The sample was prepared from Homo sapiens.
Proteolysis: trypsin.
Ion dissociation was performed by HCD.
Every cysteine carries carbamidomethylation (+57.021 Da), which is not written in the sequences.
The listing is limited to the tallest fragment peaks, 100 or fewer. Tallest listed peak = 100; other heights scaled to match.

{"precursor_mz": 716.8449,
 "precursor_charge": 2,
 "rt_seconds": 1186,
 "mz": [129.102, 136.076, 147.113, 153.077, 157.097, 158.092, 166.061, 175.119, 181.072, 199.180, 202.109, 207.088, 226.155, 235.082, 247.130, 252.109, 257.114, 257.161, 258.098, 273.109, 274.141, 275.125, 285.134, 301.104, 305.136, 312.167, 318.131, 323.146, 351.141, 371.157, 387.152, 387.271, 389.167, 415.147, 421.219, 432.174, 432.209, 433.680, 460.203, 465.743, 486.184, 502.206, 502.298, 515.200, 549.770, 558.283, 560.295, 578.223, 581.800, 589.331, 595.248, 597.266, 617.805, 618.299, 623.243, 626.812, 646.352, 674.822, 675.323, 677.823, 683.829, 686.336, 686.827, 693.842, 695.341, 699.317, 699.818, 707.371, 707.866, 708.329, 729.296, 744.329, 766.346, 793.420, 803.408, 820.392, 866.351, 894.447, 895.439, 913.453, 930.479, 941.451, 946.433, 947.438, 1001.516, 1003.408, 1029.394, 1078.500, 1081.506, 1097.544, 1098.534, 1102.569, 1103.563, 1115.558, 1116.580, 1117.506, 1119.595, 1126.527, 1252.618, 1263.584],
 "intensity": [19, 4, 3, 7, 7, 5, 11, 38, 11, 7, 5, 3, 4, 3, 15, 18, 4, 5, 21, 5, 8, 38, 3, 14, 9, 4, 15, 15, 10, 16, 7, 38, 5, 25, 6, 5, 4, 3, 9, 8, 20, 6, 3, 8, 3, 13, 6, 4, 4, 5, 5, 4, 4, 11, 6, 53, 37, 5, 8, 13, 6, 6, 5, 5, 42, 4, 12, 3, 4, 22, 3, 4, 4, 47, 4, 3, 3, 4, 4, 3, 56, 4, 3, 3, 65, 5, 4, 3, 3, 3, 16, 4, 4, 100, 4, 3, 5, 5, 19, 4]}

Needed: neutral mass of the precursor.
1431.675 Da, found by subtracting 1.00728 from the m/z and multiplying the difference by 2.

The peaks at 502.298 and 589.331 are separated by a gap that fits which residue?
Delta = 87.033; match: serine (S) (residue mass 87.032).

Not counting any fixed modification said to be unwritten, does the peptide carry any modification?
Yes. The peptide carries the following: carbamylation on the N-terminus.

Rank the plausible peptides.
[+43.0058]-HHNAHFGSDLVR
ID confidence: 99%
Not ruled out: none close

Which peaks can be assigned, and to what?
  1115.558 y10
  1001.516 y9
  930.479 y8
  626.812 y11²⁺
  793.420 y7
  387.271 y3
  175.119 y1
  646.352 y6
  415.147 b3-NH3
  708.329 prec-NH3²⁺
  486.184 b4-NH3
  1252.618 y11
  252.109 HN internal
  1098.534 y10-NH3
  323.146 HNA internal
  318.131 b2
  558.283 y10²⁺
  618.299 y11-NH3²⁺
  181.072 b1
  460.203 HNAH internal
  465.743 y8²⁺
  515.200 b9-NH3²⁺
  153.077 a1
  623.243 b5-NH3
  432.174 b3
  257.161 y2-NH3
  158.092 y1-NH3
  589.331 y5
  617.805 y11-H2O²⁺
  1029.394 b9-NH3
  913.453 y8-NH3
  285.134 HF internal
  1097.544 y10-H2O
  502.298 y4
  549.770 y10-NH3²⁺

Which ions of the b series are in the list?
b1, b2 and b3.

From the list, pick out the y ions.
y1, y3, y4, y5, y6, y7, y8, y9, y10 and y11.